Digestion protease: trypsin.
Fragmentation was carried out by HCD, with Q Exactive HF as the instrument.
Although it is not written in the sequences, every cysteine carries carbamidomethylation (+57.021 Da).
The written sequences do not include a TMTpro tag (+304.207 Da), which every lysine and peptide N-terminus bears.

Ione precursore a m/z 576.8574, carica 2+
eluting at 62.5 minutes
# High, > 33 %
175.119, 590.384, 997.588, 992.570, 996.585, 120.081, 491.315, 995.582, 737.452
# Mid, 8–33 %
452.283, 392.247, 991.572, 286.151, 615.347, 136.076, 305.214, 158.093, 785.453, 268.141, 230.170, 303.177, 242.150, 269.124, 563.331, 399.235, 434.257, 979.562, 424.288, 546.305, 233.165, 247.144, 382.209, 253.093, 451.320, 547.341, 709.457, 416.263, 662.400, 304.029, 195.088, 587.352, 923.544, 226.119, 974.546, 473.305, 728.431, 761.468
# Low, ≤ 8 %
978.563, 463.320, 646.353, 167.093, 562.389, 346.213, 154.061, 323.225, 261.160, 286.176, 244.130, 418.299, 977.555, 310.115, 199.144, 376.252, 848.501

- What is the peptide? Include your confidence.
  SVVFLQR
How sure: 99%

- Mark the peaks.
  immonium F 120.081, y1-NH3 158.093, y1 175.119, internal-VV 199.144, internal-FL-CO 233.165, internal-LQ 242.150, internal-VF 247.144, internal-FL 261.160, y2-NH3 286.151, y2 303.177, cleaved tag 305.214, internal-VVF 346.213, b1 392.247, y3-NH3 399.235, y3 416.263, a2 463.320, b2-H2O 473.305, b2 491.315, y4-NH3 546.305, a3 562.389, y4 563.331, b3 590.384, y5 662.400, a4 709.457, b4 737.452, y6 761.468